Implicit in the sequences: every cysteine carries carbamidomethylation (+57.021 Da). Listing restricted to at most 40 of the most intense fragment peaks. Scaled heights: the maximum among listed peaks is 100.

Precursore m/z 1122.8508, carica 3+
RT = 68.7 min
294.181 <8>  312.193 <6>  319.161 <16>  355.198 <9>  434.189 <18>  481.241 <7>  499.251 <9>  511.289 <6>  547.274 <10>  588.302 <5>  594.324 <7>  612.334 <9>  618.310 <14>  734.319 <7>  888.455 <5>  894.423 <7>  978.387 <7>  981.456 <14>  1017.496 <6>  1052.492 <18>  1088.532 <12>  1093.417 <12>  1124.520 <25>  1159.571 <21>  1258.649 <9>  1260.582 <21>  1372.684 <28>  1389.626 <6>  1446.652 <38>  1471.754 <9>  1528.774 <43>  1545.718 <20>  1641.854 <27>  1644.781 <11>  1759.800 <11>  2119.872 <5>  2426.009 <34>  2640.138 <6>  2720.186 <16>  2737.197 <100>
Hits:
1. TAVGTSIPTIFCDEDDVVGEHAASFEAIDGDK	0.99
Modifications: only the fixed ones
Precursor error: +1.8 ppm
Explained intensity: 62%
Cleavages seen: 16 of 31
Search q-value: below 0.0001
Measured neutral mass: 3365.531 Da
Order not fixed by the main ion series: T1-I7, T9-I10, F11-D15, H21-A22, F25-E26, G30-K32
Peak annotations:
| m/z | ion |
|---|---|
| 294.181 | internal IPT-18 |
| 312.193 | internal IPT |
| 319.161 | y3 |
| 434.189 | y4 |
| 499.251 | b6-18 |
| 547.274 | y5 |
| 612.334 | b7-18 |
| 618.310 | y6 |
| 734.319 | internal PTIFCD |
| 894.423 | y8 |
| 981.456 | y9 |
| 1052.492 | y10 |
| 1260.582 | y12 |
| 1389.626 | y13 |
| 1446.652 | y14 |
| 1545.718 | y15 |
| 1644.781 | y16 |
| 1759.800 | y17 |
| 2426.009 | y22 |
| 2640.138 | y24 |
| 2720.186 | y25-17 |
| 2737.197 | y25 |

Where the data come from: Protein digestion was performed with trypsin. The spectra were recorded on Q Exactive.